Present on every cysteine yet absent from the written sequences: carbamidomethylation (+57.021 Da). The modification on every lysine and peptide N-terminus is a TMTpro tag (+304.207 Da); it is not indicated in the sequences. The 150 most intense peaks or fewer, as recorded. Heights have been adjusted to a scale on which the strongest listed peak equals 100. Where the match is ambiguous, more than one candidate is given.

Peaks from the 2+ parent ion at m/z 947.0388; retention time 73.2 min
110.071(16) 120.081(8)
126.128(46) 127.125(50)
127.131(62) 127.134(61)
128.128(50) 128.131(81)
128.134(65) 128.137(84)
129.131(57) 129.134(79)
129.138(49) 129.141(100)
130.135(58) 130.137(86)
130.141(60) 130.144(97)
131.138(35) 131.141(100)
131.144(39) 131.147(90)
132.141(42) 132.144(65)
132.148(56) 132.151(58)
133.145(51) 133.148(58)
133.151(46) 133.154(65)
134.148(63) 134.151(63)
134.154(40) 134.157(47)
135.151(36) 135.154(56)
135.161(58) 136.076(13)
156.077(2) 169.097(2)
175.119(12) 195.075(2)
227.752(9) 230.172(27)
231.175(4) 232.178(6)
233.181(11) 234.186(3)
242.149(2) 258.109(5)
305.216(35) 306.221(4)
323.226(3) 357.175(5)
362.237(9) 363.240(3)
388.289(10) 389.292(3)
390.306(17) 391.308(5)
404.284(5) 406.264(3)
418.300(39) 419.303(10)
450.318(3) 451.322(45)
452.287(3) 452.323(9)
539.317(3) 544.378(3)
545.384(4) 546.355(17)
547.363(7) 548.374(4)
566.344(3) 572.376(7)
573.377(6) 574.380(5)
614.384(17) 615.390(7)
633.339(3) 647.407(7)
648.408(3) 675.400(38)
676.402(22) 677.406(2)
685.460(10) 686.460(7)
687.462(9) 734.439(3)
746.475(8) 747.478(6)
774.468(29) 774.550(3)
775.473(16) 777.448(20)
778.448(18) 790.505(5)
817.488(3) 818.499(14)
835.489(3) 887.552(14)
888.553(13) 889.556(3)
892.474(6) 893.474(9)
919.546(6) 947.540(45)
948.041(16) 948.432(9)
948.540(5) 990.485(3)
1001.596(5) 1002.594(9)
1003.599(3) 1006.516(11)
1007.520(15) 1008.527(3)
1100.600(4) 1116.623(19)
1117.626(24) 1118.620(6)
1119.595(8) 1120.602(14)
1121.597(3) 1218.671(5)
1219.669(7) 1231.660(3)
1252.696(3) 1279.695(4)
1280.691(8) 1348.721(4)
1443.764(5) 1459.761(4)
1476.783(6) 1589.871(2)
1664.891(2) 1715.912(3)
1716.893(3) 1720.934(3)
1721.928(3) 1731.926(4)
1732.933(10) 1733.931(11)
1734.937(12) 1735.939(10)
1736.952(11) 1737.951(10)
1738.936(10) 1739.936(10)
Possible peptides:
- LQEVLNDYYK	0.99
Calculated mass: 1892.0541 Da
Precursor mass error: +4.7 ppm
Explained intensity: 84%
Cleavages seen: 9 of 9
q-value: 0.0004
Protein match: Protein LTV1 homolog (LTV1, Q96GA3)
Organism: Homo sapiens
Neutral mass: 1892.063 Da
Peak identities:
* 131.141 = reporter
* 129.141 = reporter
* 130.144 = reporter
* 131.147 = reporter
* 130.137 = reporter
* 128.137 = reporter
* 128.131 = reporter
* 129.134 = reporter
* 133.154 = reporter
* 132.144 = reporter
* 128.134 = reporter
* 134.148 = reporter
* 134.151 = reporter
* 127.131 = reporter
* 127.134 = reporter
* 130.141 = reporter
* 130.135 = reporter
* 135.161 = reporter
* 133.148 = reporter
* 132.151 = reporter
* 129.131 = reporter
* 135.154 = reporter
* 132.148 = reporter
* 133.145 = reporter
* 127.125 = reporter
* 128.128 = reporter
* 129.138 = reporter
* 134.157 = reporter
* 126.128 = reporter
* 133.151 = reporter
* 451.322 = y1
* 132.141 = reporter
* 134.154 = reporter
* 131.144 = reporter
* 418.300 = b1
* 675.400 = b3
* 135.151 = reporter
* 305.216 = cleaved tag
* 131.138 = reporter
* 774.468 = b4
* 1117.626 = b7 13C
* 676.402 = b3 13C
* 777.448 = y3
* 1116.623 = b7
* 778.448 = y3 13C
* 614.384 = y2
* 546.355 = b2
* 390.306 = a1
* 775.473 = b4 13C
* 887.552 = b5
* 888.553 = b5 13C
* 136.076 = immonium Y
* 1006.516 = y5
* 419.303 = b1 13C
* 452.323 = y1 13C
* 1119.595 = y6
* 746.475 = a4
* 615.390 = y2 13C
* 547.363 = b2 13C
* 647.407 = a3
* 892.474 = y4
* 747.478 = a4 13C
* 1118.620 = b7 13C2
* 391.308 = a1 13C
* 357.175 = internal QEV
* 258.109 = internal QE
* 1001.596 = b6
* 1218.671 = y7
* 1279.695 = b8
* 306.221 = cleaved tag 13C
* 889.556 = b5 13C2
* 648.408 = a3 13C
* 677.406 = b3 13C2

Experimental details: The sample was obtained from Homo sapiens. Conditions of this sample: material: cells. Digestion protease: trypsin. Peptide fragmentation: HCD.